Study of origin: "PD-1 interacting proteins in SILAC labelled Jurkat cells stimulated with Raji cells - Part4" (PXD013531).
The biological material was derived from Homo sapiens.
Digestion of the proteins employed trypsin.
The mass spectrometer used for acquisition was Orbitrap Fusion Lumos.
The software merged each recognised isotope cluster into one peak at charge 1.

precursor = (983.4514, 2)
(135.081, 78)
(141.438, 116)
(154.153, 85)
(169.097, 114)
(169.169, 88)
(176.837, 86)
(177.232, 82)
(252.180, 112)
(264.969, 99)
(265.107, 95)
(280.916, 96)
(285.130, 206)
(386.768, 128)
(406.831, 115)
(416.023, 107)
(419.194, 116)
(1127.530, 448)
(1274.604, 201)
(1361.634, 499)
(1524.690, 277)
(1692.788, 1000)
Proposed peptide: WSPAYSFSSDSPLDSSPK(+8.01) 0.90
Protein: Diacylglycerol lipase-beta (DAGLB, Q8NCG7) | Position in protein: 569-586 | Organism: Homo sapiens | Measured neutral mass: 1964.888 Da | Order not fixed by the main ion series: W1-S2, P3-A4, S8-S16, P17-K18
Explained peaks:
252.180 → y2
1127.530 → y11
1274.604 → y12
1361.634 → y13
1524.690 → y14
1692.788 → y16
169.097 → internal PA
419.194 → internal SPAY